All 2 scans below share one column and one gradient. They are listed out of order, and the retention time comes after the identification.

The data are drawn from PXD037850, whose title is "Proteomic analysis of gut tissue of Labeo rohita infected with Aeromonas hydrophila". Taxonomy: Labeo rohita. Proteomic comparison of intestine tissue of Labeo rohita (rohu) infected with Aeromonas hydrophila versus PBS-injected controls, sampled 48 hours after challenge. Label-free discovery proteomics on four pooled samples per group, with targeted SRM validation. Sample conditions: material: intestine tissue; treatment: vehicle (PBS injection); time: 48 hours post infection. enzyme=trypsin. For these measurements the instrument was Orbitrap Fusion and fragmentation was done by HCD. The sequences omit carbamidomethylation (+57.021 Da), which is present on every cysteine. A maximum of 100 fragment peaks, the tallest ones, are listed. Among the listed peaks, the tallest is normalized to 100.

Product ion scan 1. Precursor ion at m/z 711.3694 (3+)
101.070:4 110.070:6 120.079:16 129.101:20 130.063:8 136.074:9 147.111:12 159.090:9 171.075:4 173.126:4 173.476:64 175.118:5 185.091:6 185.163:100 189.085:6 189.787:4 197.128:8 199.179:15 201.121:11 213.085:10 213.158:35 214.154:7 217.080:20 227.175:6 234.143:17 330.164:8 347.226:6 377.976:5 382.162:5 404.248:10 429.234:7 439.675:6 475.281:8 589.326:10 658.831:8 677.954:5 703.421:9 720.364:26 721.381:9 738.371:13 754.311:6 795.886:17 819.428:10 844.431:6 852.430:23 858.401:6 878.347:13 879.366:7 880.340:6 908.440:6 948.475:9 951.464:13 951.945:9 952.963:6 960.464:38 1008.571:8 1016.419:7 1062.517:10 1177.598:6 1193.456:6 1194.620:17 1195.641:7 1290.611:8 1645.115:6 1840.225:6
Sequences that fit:
- VISELN(+0.98)GKDINEVMNAGLSK (99%)
Ions assigned: 185.163 a2, 960.464 y18²⁺, 213.158 b2, 720.364 y7, 852.430 y16²⁺, 217.080 internal SE, 129.101 y1-H2O, 234.143 y2, 795.886 y15²⁺, 951.464 y18-H2O²⁺, 738.371 y14²⁺, 147.111 y1, 201.121 internal IS, 404.248 y4, 819.428 y8, 589.326 y6, 1062.517 y10, 951.945 y18-NH3²⁺, 948.475 y9, 475.281 y5, 1290.611 y12, 330.164 internal ISE, 429.234 b4, 908.440 y17-NH3²⁺, 347.226 y3, 189.085 internal SE-CO, 173.126 internal IS-CO
tR = 74.3 min

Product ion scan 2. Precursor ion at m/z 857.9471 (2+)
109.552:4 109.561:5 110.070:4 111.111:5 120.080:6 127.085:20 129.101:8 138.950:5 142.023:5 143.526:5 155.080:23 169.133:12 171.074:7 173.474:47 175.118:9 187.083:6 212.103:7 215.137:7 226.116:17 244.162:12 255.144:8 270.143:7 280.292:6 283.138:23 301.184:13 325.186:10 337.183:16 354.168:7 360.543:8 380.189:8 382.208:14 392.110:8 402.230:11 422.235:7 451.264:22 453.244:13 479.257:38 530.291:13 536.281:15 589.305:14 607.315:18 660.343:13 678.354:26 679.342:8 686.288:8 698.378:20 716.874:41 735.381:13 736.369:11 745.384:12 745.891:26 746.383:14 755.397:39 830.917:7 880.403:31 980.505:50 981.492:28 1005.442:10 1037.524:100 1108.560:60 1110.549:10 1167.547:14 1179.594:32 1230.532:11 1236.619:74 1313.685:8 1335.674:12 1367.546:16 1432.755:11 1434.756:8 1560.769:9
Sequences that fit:
- GPAGPVGAAGPQGPAGATGPK (99%)
Ions assigned: 1037.524 y12, 1236.619 y15, 1108.560 y13, 980.505 y11, 716.874 y17²⁺, 755.397 y9, 479.257 b6, 1179.594 y14, 678.354 b9, 283.138 b4, 155.080 b2, 451.264 a6, 698.378 y8, 127.085 a2, 607.315 b8, 226.116 b3, 536.281 b7, 589.305 b8-H2O, 453.244 internal PVGAAG, 530.291 y6, 735.381 b10, 660.343 b9-H2O, 301.184 y3, 244.162 y2, 1335.674 y16, 745.384 y18²⁺, 1432.755 y17, 736.369 y18-H2O²⁺, 402.230 y4, 325.186 internal AGPV, 380.189 b5, 255.144 a4, 129.101 y1-H2O, 422.235 internal PAGPV
tR = 41.5 min